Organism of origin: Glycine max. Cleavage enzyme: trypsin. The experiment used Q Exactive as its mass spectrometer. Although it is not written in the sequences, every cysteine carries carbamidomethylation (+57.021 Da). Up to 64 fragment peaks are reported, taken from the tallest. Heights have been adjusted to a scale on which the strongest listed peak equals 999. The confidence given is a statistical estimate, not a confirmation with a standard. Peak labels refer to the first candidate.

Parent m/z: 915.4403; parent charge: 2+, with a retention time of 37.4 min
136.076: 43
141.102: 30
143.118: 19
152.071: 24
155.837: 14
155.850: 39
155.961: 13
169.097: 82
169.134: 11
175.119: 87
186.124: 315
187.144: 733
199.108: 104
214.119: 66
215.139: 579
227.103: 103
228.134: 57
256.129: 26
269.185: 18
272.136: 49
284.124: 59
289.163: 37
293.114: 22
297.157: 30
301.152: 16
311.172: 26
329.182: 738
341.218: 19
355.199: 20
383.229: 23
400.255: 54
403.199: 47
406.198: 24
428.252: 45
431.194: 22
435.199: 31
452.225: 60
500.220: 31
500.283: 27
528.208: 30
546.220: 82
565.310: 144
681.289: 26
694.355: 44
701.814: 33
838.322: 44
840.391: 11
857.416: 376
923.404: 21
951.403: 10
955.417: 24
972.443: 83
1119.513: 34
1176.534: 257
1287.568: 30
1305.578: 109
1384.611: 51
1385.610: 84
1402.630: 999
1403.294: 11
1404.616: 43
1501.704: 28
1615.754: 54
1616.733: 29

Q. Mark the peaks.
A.
  175.12 y(1) +R
  289.16 y(2) +N
  452.23 y(3) +Y
  565.31 y(4) +L
  694.36 y(5) +E
  857.42 y(6) +Y
  972.44 y(7) +D
  1119.51 y(8) +F
  1176.53 y(9) +G
  1305.58 y(10) +E
  1402.63 y(11) +P
  701.81 y(11) 2+
  1501.70 y(12) +V
  1615.75 y(13) +N
  215.14 b(2) +TI
  329.18 b(3) +N
  428.25 b(4) +V
  272.14 y(2)-NH3
  435.20 y(3)-NH3
  840.39 y(6)-NH3
  955.42 y(7)-NH3
  1287.57 y(10)-H2O
  1384.61 y(11)-H2O
  1385.61 y(11)-NH3
  311.17 b(3)-H2O
  187.14 a(2)
  400.26 a(4)
  186.12 int. NV-CO
  199.11 int. PE-CO
  214.12 int. NV
  227.10 int. PE
  228.13 int. IN
  284.12 int. PEG
  293.11 int. YE
  406.20 int. YEL
  431.19 int. PEGF
  546.22 int. PEGFD
  136.08 Y immonium

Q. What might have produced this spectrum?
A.
1. TINVPEGFDYELYNR (99%)